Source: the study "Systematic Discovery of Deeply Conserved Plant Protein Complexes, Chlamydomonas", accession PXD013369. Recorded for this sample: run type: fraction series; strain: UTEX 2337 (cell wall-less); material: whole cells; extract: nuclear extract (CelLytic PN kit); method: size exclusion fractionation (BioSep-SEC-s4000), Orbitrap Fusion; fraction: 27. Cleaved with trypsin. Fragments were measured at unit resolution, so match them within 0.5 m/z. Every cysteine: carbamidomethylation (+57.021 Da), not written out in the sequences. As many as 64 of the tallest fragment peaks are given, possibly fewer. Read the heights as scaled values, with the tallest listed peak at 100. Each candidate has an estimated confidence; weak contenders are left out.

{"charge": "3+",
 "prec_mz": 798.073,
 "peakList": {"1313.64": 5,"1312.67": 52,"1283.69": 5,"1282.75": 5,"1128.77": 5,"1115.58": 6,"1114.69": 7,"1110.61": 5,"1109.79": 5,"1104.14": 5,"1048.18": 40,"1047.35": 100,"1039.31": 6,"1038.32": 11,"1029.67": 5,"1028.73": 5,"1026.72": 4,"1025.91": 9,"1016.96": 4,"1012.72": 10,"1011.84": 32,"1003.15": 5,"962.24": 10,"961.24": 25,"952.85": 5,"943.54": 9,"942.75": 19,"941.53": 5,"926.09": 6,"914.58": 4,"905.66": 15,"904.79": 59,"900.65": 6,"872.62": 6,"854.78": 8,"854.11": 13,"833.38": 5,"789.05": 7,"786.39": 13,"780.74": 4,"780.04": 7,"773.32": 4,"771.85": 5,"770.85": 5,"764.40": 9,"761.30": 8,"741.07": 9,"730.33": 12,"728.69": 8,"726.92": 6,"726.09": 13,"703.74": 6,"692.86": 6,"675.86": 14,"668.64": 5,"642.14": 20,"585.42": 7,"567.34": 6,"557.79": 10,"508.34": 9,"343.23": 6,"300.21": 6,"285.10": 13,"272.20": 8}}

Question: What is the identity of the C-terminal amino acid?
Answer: That is arginine (R).

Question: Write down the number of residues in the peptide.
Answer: The peptide has 24 residues.

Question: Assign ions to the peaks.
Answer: y7 (728.69), y9 (914.58), y18^2 (854.11), y20^2 (961.24), y21^2 (1011.84), y22^2 (1047.35), b2 (300.21), b5 (585.42), b8 (872.62), b11 (1114.69), b11^2 (557.79), b21^2 (1025.91), b23^2 (1109.79), a2 (272.20), y19^2 or b19^2 (904.79), b11 isotope (1115.58)

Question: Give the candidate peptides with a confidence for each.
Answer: WLATLTDANGAAHGVDAGSLQPAR - very high